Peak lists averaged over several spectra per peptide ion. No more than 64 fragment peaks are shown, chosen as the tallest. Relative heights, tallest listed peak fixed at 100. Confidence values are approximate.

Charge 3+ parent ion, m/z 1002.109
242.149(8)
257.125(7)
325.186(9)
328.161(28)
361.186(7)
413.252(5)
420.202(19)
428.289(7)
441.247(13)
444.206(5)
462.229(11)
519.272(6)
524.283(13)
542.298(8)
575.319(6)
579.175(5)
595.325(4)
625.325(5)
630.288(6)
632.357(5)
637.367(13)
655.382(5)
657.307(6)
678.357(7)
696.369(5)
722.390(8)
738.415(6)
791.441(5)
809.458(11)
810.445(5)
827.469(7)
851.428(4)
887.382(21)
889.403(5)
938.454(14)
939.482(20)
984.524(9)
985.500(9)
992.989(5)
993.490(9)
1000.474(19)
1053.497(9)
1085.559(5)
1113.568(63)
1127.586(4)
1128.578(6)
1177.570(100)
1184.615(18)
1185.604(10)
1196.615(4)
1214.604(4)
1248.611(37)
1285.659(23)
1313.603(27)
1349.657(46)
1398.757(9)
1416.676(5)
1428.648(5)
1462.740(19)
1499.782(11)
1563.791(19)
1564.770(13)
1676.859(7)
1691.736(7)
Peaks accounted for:
361.186	y3+ +GER
462.229	y4+ +T
575.319	y5+ +I
722.390	y6+ +F
851.428	y7+ +E
938.454	y8+ +S
1053.497	y9+ +D
1313.603	y11+ +PY
657.307	y11++
1428.648	y12+ +D
630.288	b6+
887.382	b9+ +AAD
1000.474	b10+ +L
1113.568	b11+ +I
1214.604	b12+ +T
1416.676	b14+ +SD
1691.736	b16+ +C(+57.02)D
1196.615	b12-H2O+
1085.559	a11+
Call: ARTDADAADLITSDC(+57.02)DPYDSEFITGER
P(correct): 0.99
Modifications: carbamidomethylation on C15
Molecular formula: C124H190N34O51S
Monoisotopic mass: 3003.3040 Da
Matched intensity: 28%
Bond coverage: 15 of 26
From protein: Isocitrate lyase (aceA, P0A9G6)
Residues the ladder does not order: A1-D6, A7-D9, S13-D14, P17-Y18, G25-R27

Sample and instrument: The sample is from Escherichia coli. Ions fragmented via HCD.